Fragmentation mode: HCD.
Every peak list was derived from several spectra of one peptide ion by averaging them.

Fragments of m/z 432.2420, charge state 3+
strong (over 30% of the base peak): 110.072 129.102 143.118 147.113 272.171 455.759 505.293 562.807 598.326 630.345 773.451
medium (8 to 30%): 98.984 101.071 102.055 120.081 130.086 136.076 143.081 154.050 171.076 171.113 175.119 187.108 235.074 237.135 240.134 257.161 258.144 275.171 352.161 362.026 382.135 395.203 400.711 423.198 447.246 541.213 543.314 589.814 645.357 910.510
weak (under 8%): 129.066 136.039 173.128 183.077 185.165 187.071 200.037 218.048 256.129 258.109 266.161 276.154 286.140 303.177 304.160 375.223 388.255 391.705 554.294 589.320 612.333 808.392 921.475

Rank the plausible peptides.
* VADVHKEQLQK | confident, 99%

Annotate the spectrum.
y10++ at 598.326 | y1-H2O at 129.102 | y7++ at 455.759 | a2 at 143.118 | immonium H at 110.072 | y1 at 147.113 | y8++ at 505.293 | y9++ at 562.807 | y6 at 773.451 | b2 at 171.113 | y1-NH3 at 130.086 | a3 at 258.144 | y5 at 645.357 | internal-ADVH at 423.198 | immonium Q at 101.071 | y7 at 910.510 | y10-NH3++ at 589.814 | y7-NH3++ at 447.246 | y2 at 275.171 | internal-VH at 237.135 | internal-DVH at 352.161 | internal-HKE at 395.203 | immonium E at 102.055 | y2-H2O at 257.161 | b3 at 286.140 | internal-HK at 266.161 | y10-H2O++ at 589.320 | internal-AD at 187.071 | internal-EQ at 258.109 | y9-NH3++ at 554.294 | y3 at 388.255

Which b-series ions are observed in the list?
b2 and b3.

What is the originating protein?
Inner membrane protein YlaC (ylaC, P0AAS0), residues 123 to 133.